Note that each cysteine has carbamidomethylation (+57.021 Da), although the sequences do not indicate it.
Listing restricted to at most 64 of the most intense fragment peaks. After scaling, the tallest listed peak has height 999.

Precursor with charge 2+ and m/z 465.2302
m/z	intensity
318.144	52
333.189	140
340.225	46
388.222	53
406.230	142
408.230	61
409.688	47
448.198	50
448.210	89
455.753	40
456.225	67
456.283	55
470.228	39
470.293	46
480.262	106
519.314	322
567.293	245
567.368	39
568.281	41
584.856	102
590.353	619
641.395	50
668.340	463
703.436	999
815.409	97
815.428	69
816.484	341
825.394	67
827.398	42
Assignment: NFTSFWK
Confidence: very strong, 99%
Also possible: n/a
Modifications: none
Chemical formula: C46H60N10O11
Calculated mass: 928.4443 Da
Error: +1.7 ppm
Intensity explained: 25%
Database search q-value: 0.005
Residues the ladder does not order: W6-K7
Labelled peaks: 333.189 -> y2 +WK, 480.262 -> y3 +F, 567.293 -> y4 +S, 668.340 -> y5 +T, 815.409 -> y6 +F, 456.225 -> precursor-H2O^2

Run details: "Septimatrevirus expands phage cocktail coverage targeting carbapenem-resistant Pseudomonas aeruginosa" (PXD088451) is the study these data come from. Proteins were digested with trypsin. Measured on timsTOF HT.